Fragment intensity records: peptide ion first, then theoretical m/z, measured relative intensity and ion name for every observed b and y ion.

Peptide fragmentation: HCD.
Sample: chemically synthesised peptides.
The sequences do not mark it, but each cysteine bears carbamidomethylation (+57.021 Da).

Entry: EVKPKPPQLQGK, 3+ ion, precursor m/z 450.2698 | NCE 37
(147.113,10) <y1>
(204.134,24) <y2>
(229.118,3) <b2>
(332.193,12) <y3>
(335.698,15) <y6++>
(384.224,65) <y7++>
(445.277,21) <y4>
(448.272,7) <y8++>
(496.798,7) <y9++>
(509.308,2) <b9++>
(560.846,6) <y10++>
(573.336,8) <y5>
(670.388,46) <y6>
(767.441,100) <y7>
(895.536,4) <y8>
(992.589,4) <y9>

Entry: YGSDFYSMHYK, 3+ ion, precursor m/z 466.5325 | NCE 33
(147.113,21) <y1>
(221.092,34) <b2>
(224.121,4) <y3++>
(289.641,2) <y4++>
(308.124,8) <b3>
(310.176,46) <y2>
(333.157,6) <y5++>
(414.689,10) <y6++>
(423.151,21) <b4>
(447.235,55) <y3>
(488.223,13) <y7++>
(545.737,6) <y8++>
(570.219,8) <b5>
(578.276,25) <y4>
(589.253,5) <y9++>
(617.763,7) <y10++>
(665.308,100) <y5>
(828.371,68) <y6>
(975.439,18) <y7>
(1090.466,9) <y8>

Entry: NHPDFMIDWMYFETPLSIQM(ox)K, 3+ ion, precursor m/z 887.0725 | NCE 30
(147.113,6) <y1>
(252.109,25) <b2>
(294.148,13) <y2>
(416.733,21) <y7++>
(422.207,17) <y3>
(467.257,7) <y8++>
(535.291,12) <y4>
(578.748,29) <b9++>
(611.257,12) <b5>
(622.323,33) <y5>
(644.268,6) <b10++>
(735.407,12) <y6>
(742.298,25) <b6>
(832.460,100) <y7>
(855.382,29) <b7>
(933.507,48) <y8>
(970.409,85) <b8>
(1062.550,31) <y9>
(1156.488,59) <b9>
(1209.618,26) <y10>
(1287.529,54) <b10>
(1372.682,15) <y11>
(1450.592,20) <b11>

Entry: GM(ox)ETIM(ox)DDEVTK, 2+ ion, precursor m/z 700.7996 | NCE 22
(147.113,21) <y1>
(205.064,71) <b2>
(248.160,43) <y2>
(334.107,50) <b3>
(347.229,14) <y3>
(435.154,36) <b4>
(476.271,7) <y4>
(548.238,29) <b5>
(591.298,14) <y5>
(598.771,29) <y10++>
(672.289,14) <y11++>
(695.274,14) <b6>
(706.325,36) <y6>
(853.361,100) <y7>
(966.445,50) <y8>
(1067.493,57) <y9>
(1153.439,14) <b10>
(1196.535,64) <y10>
(1254.486,7) <b11>

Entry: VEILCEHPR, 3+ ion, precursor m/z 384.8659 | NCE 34
(175.119,21) <y1>
(205.119,4) <y3++>
(229.118,21) <b2>
(272.172,70) <y2>
(349.656,21) <y5++>
(406.198,16) <y6++>
(409.231,45) <y3>
(462.740,1) <y7++>
(538.273,39) <y4>
(698.304,100) <y5>
(811.388,56) <y6>

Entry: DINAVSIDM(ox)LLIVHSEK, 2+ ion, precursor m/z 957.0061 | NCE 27
(147.113,10) <y1>
(229.118,13) <b2>
(343.161,43) <b3>
(363.187,13) <y3>
(414.198,93) <b4>
(500.246,50) <y4>
(513.267,10) <b5>
(599.315,33) <y5>
(600.299,13) <b6>
(712.399,10) <y6>
(750.411,17) <y13++>
(785.929,13) <y14++>
(842.951,27) <y15++>
(1200.629,33) <y10>
(1201.613,13) <b11>
(1313.713,10) <y11>
(1400.745,100) <y12>

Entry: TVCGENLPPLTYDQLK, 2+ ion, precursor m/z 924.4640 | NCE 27
(201.123,2) <b2>
(361.154,4) <b3>
(388.255,1) <y3>
(503.282,2) <y4>
(537.795,2) <y9++>
(547.218,2) <b5>
(661.261,3) <b6>
(666.346,4) <y5>
(767.393,6) <y6>
(774.345,16) <b7>
(824.406,3) <y14++>
(977.530,7) <y8>
(1074.583,100) <y9>
(1187.667,7) <y10>
(1301.710,7) <y11>
(1430.753,1) <y12>
(1487.774,5) <y13>
(1647.805,2) <y14>

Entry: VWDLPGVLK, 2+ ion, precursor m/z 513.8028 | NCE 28
(147.113,2) <y1>
(260.197,5) <y2>
(286.155,26) <b2>
(359.265,1) <y3>
(401.182,16) <b3>
(416.287,2) <y4>
(464.269,8) <y8++>
(513.340,47) <y5>
(626.424,20) <y6>
(741.451,100) <y7>
(927.530,24) <y8>